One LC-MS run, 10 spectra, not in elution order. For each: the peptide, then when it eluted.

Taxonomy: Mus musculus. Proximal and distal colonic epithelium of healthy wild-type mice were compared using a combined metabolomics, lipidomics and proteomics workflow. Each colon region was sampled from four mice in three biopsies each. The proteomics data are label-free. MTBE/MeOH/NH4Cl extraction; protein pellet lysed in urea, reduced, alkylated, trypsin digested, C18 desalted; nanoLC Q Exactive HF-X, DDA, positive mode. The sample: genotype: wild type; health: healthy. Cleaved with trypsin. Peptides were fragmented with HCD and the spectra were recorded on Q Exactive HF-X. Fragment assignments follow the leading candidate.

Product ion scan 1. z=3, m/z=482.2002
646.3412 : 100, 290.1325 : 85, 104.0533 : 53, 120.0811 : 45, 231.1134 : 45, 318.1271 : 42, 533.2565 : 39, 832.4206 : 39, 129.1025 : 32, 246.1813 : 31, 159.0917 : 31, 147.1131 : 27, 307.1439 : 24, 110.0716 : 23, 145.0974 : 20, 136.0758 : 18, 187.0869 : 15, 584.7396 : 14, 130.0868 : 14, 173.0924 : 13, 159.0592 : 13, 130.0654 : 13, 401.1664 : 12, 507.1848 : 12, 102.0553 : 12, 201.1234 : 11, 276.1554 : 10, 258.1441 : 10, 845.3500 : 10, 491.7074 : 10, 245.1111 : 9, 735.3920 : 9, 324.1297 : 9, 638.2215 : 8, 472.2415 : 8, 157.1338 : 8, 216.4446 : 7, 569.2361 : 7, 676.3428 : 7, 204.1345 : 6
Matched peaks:
y1 +K	147.1131
y2 +C(cam)	307.1439
y4 +FD	569.2361
y6 +FE	845.3500
y7++ +H	491.7074
y9++ +GE	584.7396
y1-H2O	129.1025
y1-NH3	130.0868
a1	102.0553
GEH internal	324.1297
Imm-H	110.0716
Imm-F	120.0811
Rank 1: EFGEHFEFDC(cam)K (99%)
Eluted at 67.9 min

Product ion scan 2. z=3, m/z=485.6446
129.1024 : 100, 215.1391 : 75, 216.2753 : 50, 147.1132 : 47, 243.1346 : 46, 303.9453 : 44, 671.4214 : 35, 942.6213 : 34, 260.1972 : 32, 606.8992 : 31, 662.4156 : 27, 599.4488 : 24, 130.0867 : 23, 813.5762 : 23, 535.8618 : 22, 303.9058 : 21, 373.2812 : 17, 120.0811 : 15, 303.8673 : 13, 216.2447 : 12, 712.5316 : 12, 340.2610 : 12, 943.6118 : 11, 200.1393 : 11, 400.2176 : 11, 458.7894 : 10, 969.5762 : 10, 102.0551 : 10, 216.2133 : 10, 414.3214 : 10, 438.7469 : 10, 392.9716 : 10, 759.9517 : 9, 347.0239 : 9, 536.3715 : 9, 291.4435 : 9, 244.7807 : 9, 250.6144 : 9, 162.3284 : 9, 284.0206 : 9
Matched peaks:
y1 +K	147.1132
y2 +L	260.1972
y3 +L	373.2812
y5 +LL	599.4488
y6 +L	712.5316
y7 +T	813.5762
y8 +E	942.6213
y9++ +K	535.8618
y11++ +AA	606.8992
y12++ +E	671.4214
b2 +IE	243.1346
y1-H2O	129.1024
y1-NH3	130.0867
y12-H2O++	662.4156
a2	215.1391
AK internal	200.1393
LLL internal	340.2610
EAAK internal	400.2176
Imm-E	102.0551
Rank 1: IEAAKETLLLLLK (99%)
Eluted at 100.2 min

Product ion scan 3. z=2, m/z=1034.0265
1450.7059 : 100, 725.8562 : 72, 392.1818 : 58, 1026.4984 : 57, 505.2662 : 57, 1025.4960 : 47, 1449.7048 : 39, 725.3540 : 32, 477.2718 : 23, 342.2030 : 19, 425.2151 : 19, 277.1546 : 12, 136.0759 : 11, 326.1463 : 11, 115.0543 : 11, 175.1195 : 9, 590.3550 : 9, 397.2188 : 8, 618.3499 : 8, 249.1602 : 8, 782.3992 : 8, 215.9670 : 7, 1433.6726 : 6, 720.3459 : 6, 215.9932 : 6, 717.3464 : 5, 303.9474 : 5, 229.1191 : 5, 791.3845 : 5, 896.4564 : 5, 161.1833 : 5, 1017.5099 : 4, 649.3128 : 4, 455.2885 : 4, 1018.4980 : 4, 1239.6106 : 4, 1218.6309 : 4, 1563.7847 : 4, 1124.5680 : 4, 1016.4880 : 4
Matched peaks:
y1 +R	175.1195
y5	649.3128
y6 +A	720.3459
y7 +A	791.3845
y9 +PH	1025.4960
y10 +V	1124.5680
y13 +PNN	1449.7048
y13++	725.3540
b2 +YI	277.1546
b3 +D	392.1818
b4 +L	505.2662
b5 +I	618.3499
a2	249.1602
a4	477.2718
a5	590.3550
ID internal	229.1191
PNN internal	326.1463
IDL internal	342.2030
PNNV internal	425.2151
IDLI internal	455.2885
Imm-Y	136.0759
y9 isotope	1026.4984
Rank 1: YIDLIPNNVPHAATC(cam)NVR (99%)
Eluted at 78.6 min

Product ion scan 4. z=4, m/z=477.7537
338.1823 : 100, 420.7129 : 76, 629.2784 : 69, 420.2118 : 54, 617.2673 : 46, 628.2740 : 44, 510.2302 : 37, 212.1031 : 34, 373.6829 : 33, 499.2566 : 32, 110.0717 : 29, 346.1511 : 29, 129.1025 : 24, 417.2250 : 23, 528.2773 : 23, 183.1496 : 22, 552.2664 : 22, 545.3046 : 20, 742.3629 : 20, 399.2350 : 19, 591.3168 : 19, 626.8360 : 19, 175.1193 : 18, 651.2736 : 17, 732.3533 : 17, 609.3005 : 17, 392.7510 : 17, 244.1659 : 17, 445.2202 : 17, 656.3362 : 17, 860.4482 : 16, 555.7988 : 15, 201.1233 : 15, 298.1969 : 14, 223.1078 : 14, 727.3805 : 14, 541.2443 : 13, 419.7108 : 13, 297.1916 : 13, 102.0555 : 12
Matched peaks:
y1 +R	175.1193
y6	732.3533
y7 +K	860.4482
y8++ +H	499.2566
y9++ +L	555.7988
y10++ +A	591.3168
y11++ +A	626.8360
b3 +RLE	399.2350
b4 +E	528.2773
b5 +Q	656.3362
b6 +A	727.3805
Imm-E	102.0555
Imm-H	110.0717
Rank 1: RLEEQAALHKADIEER (99%)
Eluted at 42.7 min

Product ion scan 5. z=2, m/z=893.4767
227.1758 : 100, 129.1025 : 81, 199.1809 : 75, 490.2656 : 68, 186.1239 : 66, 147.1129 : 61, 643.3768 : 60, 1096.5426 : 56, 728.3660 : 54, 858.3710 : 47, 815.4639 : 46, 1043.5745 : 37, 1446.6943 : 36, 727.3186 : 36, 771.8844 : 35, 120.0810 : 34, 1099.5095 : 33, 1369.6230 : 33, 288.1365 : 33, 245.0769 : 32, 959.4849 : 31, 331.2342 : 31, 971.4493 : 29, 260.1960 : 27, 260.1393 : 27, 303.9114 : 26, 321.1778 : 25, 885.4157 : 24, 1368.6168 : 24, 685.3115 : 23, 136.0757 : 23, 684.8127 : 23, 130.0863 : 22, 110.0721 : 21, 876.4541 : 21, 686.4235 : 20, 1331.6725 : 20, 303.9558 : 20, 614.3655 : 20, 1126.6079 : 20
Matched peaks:
y1 +K	147.1129
y2 +L	260.1960
y3 +A	331.2342
y6 +NQL	686.4235
y7 +E	815.4639
y9 +DI	1043.5745
y11 +C(cam)Q	1331.6725
y12 +D	1446.6943
b2 +LL	227.1758
y1-H2O	129.1025
y1-NH3	130.0863
y13-NH3++	771.8844
a2	199.1809
Rank 1: LLLDC(cam)QDIENQLALK (99%)
Eluted at 99.2 min

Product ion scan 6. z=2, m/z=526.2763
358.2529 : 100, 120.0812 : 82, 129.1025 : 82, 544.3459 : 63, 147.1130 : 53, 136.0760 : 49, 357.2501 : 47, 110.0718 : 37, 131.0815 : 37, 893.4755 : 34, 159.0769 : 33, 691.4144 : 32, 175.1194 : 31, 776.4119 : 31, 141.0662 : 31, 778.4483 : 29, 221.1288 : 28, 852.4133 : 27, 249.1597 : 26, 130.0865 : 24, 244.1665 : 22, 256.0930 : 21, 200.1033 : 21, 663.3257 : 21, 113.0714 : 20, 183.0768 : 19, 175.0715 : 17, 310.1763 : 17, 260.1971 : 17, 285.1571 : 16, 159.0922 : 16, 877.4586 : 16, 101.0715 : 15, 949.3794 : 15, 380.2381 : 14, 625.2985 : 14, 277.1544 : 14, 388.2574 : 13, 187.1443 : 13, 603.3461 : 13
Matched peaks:
y1 +K	147.1130
y2 +I	260.1971
y3 +Q	388.2574
y5 +GV	544.3459
y6 +F	691.4144
y7 +S	778.4483
y8 +D	893.4755
b2 +GT	159.0769
y1-H2O	129.1025
y1-NH3	130.0865
b2-H2O	141.0662
b3-H2O	256.0930
a2	131.0815
GVQ internal	285.1571
Imm-Q	101.0715
Imm-F	120.0812
Rank 1: GTDSFGVQIK (99%)
Eluted at 61.4 min

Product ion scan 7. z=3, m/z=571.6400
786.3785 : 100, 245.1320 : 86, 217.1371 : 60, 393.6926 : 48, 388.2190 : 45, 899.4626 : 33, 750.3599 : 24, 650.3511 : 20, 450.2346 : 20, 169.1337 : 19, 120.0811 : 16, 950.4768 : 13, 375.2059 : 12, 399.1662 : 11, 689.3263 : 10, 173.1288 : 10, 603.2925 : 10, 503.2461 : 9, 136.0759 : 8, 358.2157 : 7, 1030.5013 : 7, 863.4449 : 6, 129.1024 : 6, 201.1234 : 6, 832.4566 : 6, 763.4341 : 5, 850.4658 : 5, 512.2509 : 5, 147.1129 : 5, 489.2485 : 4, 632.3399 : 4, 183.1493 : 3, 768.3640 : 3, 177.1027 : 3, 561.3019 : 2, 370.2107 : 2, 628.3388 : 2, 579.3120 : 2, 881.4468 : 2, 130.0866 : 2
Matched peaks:
y1 +K	147.1129
y3 +PM	375.2059
y4 +N	489.2485
y5 +N	603.2925
y6 +F	750.3599
y7 +L	863.4449
y8 +S	950.4768
b5	579.3120
b6 +A	650.3511
b7 +I	763.4341
b8 +S	850.4658
y1-H2O	129.1024
y1-NH3	130.0866
b5-H2O	561.3019
b6-H2O	632.3399
b8-H2O	832.4566
Imm-F	120.0811
Imm-Y	136.0759
Rank 1: KSLYSAISLFNNPMK (99%)
Probable co-eluting peptide: IMLPWDPSGK [z=2] - b2 245.1320, b3 358.2157, y4 388.2190, y5 503.2461, y6 689.3263, y7 786.3785, y8 899.4626, y9 1030.5013
Eluted at 93.0 min

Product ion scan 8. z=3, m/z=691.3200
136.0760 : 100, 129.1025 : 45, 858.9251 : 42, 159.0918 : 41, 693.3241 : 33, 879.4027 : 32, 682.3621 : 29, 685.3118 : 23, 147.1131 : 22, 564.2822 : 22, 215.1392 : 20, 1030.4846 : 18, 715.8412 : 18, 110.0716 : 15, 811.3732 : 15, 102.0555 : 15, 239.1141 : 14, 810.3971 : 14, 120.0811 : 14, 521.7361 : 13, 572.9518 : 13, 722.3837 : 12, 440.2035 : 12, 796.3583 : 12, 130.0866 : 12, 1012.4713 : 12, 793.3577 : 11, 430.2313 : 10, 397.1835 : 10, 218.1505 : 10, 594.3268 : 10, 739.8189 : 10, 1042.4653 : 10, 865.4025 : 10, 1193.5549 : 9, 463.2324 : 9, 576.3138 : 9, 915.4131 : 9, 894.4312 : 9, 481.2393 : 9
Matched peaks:
y1 +K	147.1131
y4 +C(cam)KE	564.2822
y5 +E	693.3241
y6 +W	879.4027
y6++	440.2035
y7 +Y	1042.4653
y7++	521.7361
y11++	739.8189
y12++ +I	796.3583
y14++ +TH	915.4131
b4	481.2393
b5 +I	594.3268
b9	1030.4846
b10 +Y	1193.5549
y1-H2O	129.1025
y1-NH3	130.0866
b4-H2O	463.2324
b5-H2O	576.3138
b9-H2O	1012.4713
a1	102.0555
a2	215.1392
precursor-H2O+++	685.3118
TH internal	239.1141
Imm-H	110.0716
Imm-Y	136.0760
Imm-W	159.0918
Rank 1: ELTHIYSGEYWEC(cam)KEK (99%)
Eluted at 61.7 min

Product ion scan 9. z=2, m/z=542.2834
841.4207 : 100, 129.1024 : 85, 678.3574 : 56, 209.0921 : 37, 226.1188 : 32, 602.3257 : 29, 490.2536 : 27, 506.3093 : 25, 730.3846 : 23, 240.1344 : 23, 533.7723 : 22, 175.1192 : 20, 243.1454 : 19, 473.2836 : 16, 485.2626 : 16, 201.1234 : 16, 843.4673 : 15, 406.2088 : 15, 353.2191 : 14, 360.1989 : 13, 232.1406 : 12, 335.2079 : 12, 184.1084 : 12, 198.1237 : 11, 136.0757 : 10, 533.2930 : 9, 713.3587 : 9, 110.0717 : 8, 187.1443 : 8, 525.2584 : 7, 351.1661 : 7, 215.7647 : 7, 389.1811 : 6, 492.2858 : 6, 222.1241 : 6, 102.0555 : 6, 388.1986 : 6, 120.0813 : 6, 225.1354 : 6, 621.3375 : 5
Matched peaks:
y1 +R	175.1192
y4 +AFI	506.3093
y5 +D	621.3375
y6 +G	678.3574
y7 +Y	841.4207
y8++ +K	485.2626
b2 +NK	243.1454
b3 +Y	406.2088
b2-H2O	225.1354
b2-NH3	226.1188
b3-H2O	388.1986
b3-NH3	389.1811
precursor-NH3++	533.7723
Imm-F	120.0813
Imm-Y	136.0757
Rank 1: NKYGDAFIR (99%)
Eluted at 47.6 min

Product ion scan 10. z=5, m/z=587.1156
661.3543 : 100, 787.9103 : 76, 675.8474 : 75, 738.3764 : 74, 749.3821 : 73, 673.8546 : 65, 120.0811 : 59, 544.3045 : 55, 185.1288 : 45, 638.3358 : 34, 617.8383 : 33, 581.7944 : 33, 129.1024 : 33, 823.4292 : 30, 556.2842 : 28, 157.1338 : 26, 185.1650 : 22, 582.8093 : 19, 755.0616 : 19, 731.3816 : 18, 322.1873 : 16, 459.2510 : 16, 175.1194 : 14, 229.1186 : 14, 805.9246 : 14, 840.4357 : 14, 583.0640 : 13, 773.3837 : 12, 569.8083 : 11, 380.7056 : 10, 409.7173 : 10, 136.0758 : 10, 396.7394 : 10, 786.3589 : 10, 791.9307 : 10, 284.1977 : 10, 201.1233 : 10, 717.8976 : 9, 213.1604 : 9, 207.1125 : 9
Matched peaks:
y1 +R	175.1194
y2 +F	322.1873
y7++	409.7173
y8++ +V	459.2510
y10++ +GL	544.3045
y11++ +F	617.8383
y12++ +S	661.3543
y13++ +I	717.8976
y19+++	731.3816
y20+++ +A	755.0616
b5	556.2842
b10++	569.8083
b12++ +PD	675.8474
b13++ +F	749.3821
b14++ +I	805.9246
b15-H2O++	840.4357
LA-CO internal	157.1338
LA internal	185.1288
LV-CO internal	185.1650
IS internal	201.1233
LV internal	213.1604
Imm-F	120.0811
Rank 1: RSPTNLANRQPDFISFGLVGGRPEFR (99%)
Eluted at 86.9 min